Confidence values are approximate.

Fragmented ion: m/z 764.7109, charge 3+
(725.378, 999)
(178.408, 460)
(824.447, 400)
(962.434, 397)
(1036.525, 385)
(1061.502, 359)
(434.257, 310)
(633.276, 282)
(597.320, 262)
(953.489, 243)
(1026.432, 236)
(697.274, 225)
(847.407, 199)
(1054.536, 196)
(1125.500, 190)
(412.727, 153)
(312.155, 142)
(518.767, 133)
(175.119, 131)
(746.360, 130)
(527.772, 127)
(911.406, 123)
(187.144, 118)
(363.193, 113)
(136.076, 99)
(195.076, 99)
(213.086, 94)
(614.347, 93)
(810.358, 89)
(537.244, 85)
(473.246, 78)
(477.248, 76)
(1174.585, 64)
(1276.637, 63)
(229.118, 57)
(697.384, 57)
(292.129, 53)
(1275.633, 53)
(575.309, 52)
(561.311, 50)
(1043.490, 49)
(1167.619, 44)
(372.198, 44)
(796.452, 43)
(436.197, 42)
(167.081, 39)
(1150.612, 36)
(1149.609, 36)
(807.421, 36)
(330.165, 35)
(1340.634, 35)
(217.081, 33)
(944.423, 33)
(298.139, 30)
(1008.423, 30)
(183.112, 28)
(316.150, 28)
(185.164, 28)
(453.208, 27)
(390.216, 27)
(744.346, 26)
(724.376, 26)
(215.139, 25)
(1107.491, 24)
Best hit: (tmtpro)-EYQVETIVDTLC(cam)TNM(ox)R
P(correct): 0.99
Molecular formula: C90[13C]7H159N23[15N]2O34S2
Monoisotopic mass: 2291.1098 Da
Share of listed intensity explained: 79%
Bonds covered: 14 of 15
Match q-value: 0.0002
Protein match: Cullin-associated NEDD8-dissociated protein 2 (CAND2, O75155)
Protein positions: 81-96
Species: Homo sapiens
Precursor neutral mass: 2291.111 Da
Residues the ladder does not order: N14-M15
Annotated peaks:
* 136.08 = imm. Y
* 175.12 = y1
* 187.14 = int TI-CO
* 215.14 = int TI
* 217.08 = int DT
* 229.12 = int VE
* 292.13 = int YQ
* 298.14 = int VDT-H2O
* 312.16 = int VET-H2O
* 316.15 = int VDT
* 330.17 = int VET
* 372.20 = y3-CH4SO
* 434.26 = b1
* 436.20 = y3
* 473.25 = y4-CH4SO
* 537.24 = y4
* 597.32 = b2
* 633.28 = y5-CH4SO
* 697.27 = y5
* 697.38 = a3
* 725.38 = b3
* 746.36 = y6-CH4SO
* 796.45 = a4
* 807.42 = b4-NH3
* 810.36 = y6
* 824.45 = b4
* 847.41 = y7-CH4SO
* 911.41 = y7
* 953.49 = b5
* 962.43 = y8-CH4SO
* 1008.42 = y8-H2O
* 1026.43 = y8
* 1036.53 = b6-H2O
* 1054.54 = b6
* 1061.50 = y9-CH4SO
* 1107.49 = y9-H2O
* 1125.50 = y9
* 1149.61 = b7-H2O
* 1150.61 = b7-H2O 13C
* 1167.62 = b7
* 1174.59 = y10-CH4SO
* 1275.63 = y11-CH4SO
* 1276.64 = y11-CH4SO 13C

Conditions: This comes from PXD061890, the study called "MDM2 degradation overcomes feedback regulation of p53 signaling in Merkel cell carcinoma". Taxon: Homo sapiens. Cells lysed in 8 M urea/EPPS, reduced (TCEP), alkylated (iodoacetamide), methanol-chloroform precipitated, trypsin digested, TMT labelled and fractionated; analysed on Orbitrap Fusion Lumos. Proteins were digested with trypsin. Acquisition details: instrument Orbitrap Fusion Lumos, fragmentation HCD.